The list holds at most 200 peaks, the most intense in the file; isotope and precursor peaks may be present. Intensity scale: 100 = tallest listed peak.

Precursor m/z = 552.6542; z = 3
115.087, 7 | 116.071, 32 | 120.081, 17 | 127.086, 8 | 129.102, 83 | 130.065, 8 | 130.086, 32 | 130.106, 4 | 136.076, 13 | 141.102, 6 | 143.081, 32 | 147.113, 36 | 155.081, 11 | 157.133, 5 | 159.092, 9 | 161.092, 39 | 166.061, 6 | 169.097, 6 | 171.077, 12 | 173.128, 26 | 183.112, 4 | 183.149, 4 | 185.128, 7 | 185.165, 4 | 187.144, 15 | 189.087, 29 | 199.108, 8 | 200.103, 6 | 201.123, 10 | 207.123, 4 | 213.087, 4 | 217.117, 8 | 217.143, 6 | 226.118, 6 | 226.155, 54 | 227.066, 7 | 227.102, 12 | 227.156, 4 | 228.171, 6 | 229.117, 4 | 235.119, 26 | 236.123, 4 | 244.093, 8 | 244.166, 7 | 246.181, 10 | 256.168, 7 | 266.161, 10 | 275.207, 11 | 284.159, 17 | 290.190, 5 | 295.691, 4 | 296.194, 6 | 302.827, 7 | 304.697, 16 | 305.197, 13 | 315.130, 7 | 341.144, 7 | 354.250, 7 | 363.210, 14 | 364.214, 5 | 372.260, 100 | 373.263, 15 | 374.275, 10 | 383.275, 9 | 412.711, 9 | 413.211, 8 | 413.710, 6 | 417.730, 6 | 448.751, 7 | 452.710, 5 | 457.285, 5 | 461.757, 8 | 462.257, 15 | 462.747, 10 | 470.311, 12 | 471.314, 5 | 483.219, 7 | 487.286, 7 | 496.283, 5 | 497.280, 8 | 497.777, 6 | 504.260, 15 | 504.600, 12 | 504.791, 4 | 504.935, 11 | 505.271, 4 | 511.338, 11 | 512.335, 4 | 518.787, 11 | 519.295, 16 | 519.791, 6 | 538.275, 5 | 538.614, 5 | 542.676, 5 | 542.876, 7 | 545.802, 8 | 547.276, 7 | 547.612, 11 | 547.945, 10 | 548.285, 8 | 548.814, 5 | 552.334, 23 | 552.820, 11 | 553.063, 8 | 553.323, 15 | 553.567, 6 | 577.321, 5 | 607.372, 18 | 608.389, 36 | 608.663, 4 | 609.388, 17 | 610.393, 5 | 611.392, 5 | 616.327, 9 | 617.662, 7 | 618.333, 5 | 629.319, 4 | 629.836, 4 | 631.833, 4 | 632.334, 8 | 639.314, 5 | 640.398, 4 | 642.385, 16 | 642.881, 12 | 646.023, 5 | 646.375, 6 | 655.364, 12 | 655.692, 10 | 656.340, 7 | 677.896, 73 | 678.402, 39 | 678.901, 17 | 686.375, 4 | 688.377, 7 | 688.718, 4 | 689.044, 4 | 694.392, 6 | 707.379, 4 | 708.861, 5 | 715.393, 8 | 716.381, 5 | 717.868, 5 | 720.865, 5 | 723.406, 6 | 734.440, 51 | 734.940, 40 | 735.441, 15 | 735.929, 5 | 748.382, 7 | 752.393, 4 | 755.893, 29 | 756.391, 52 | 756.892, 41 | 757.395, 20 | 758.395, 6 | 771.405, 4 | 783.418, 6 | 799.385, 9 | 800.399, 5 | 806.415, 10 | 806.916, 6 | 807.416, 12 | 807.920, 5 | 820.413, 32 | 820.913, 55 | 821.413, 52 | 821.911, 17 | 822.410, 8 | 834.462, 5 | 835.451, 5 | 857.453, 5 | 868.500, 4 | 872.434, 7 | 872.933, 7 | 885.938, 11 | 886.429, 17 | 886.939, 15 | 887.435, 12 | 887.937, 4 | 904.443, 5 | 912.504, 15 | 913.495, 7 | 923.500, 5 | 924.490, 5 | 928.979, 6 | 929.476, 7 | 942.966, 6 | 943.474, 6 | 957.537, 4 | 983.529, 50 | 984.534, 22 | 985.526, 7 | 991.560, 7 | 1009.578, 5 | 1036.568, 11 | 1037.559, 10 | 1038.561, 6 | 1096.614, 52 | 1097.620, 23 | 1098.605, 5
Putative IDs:
- STIALRLWVEDPKK, 99%
Theoretical neutral mass: 1654.9406 Da
Precursor mass error: +0.1 ppm
Matched intensity: 27%
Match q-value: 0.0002
Protein: Serine/threonine-protein kinase WNK2 (Wnk2, Q3UH66)
Residues whose order the peaks leave open: S1-T2, A4-R6, L7-W8
Fragment annotation: y1-H2O = 129.102; y1-NH3 = 130.086; y1-H2O 13C = 130.106; y1 = 147.113; immonium W = 159.092; a2 = 161.092; b2-H2O = 171.077; b2 = 189.087; y2 = 275.207; b3-H2O = 284.159; y3-H2O = 354.250; y3 = 372.260; y3 13C = 373.263; internal-LRL = 383.275; y4 = 487.286; y9-NH3^2+ = 577.321; y5 = 616.327; b6 = 642.385; y11^2+ = 677.896; y11^2+ 13C = 678.402; y11^2+ 13C2 = 678.901; y6 = 715.393; y12^2+ = 734.440; y12^2+ 13C = 734.940; y12^2+ 13C2 = 735.441

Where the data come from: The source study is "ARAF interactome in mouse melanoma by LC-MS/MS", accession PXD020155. Taxonomy: Mus musculus. Recorded for this sample: strain: NRAS-mutated mouse melanoma cells; material: cultured melanoma cells; medium: HAM F-12 with 10% fetal bovine serum; extract: anti-ARAF immunoprecipitation, on-bead tryptic digest. The peptides result from digestion with trypsin. Fragmentation by HCD; spectra measured on Q Exactive HF-X.